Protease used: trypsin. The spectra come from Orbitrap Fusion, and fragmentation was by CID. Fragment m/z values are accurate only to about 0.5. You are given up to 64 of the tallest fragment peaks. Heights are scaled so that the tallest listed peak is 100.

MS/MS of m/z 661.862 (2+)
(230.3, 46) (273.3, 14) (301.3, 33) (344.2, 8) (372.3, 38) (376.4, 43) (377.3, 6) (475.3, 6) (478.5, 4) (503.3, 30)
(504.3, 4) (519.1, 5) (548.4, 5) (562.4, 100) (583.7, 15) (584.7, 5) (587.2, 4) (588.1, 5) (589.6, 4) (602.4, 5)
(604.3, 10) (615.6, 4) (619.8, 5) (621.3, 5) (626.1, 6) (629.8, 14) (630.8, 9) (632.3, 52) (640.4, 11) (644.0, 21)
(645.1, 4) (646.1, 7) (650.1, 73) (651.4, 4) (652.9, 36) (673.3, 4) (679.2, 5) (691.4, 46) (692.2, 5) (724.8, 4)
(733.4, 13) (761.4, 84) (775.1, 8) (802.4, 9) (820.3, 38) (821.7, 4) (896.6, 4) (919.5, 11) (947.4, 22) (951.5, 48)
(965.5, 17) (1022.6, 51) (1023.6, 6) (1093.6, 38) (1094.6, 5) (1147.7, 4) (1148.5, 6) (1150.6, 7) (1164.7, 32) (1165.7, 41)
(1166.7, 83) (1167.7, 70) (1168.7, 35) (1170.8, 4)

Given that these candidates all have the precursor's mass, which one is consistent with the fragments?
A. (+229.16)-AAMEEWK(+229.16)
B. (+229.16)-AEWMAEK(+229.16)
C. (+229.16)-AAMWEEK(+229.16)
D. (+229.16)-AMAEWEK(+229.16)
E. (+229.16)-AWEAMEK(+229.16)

A, which is (+229.16)-AAMEEWK(+229.16). Tally of matched b and y ions: 12 for A, 4 for B, 8 for C, 8 for D and 4 for E.

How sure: near certain
Fragment matches: y1 376.4, y2 562.4, y3 691.4, y4 820.3, y5 951.5, y6 1022.6, b1 301.3, b2 372.3, b3 503.3, b4 632.3, b5 761.4, b6 947.4, y4-H2O 802.4, a1 273.3, a2 344.2, a3 475.3, a4 604.3, a5 733.4, a6 919.5, p-H2O²⁺ 652.9, y1+i 377.3, b3+i 504.3, y3+i 692.2, y6+i 1023.6